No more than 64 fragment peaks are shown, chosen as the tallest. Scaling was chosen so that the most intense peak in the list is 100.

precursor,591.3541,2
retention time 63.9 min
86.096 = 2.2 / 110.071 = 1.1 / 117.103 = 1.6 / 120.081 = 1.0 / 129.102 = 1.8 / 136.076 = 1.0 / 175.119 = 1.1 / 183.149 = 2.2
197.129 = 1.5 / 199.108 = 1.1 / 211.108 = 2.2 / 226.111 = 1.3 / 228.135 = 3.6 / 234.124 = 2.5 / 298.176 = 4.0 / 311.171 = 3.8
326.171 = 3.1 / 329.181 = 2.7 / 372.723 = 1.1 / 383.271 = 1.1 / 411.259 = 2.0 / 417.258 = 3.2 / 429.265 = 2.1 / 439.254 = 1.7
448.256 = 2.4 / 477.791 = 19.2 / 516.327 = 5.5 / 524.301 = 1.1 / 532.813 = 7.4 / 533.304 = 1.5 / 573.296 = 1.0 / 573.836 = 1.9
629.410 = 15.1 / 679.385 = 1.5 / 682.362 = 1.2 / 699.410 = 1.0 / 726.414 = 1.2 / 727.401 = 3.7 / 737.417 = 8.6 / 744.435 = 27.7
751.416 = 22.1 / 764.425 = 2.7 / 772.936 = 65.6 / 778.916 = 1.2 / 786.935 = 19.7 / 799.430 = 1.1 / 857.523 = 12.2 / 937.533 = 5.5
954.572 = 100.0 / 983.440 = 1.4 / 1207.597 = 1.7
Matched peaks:
m/z 175.119: y1
m/z 417.258: y3
m/z 516.327: y4
m/z 629.410: y5
m/z 744.435: y6
m/z 372.723: y6^2
m/z 857.523: y7
m/z 429.265: y7^2
m/z 954.572: y8
m/z 477.791: y8^2
m/z 228.135: b2
m/z 532.813: y9-18^2
m/z 533.304: y9-17^2
m/z 211.108: b2-17
m/z 326.171: internal PLD
m/z 439.254: internal PLDL
m/z 86.096: Imm-L/I
Peptide candidates:
  VQPLDLVKNR (0.99)
Formula: C52H92N16O15 | Theoretical neutral mass: 1180.6928 Da | Explained intensity: 55% | Bond coverage: 7 of 9 | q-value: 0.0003 | From protein: Mitochondrial 2-oxoglutarate/malate carrier protein (Slc25a11, Q9CR62) | Position in protein: 39-48 | Taxon: Mus musculus

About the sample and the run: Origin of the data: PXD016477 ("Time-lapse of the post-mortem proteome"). Species: Mus musculus. Experimental condition: strain: CBB6F1; material: mandible (dentary); genotype: wild type; treatment: post-mortem at 21 °C; time: 24 h post-mortem. Enzymatic digestion was performed using trypsin. Mass spectrometer: Q Exactive.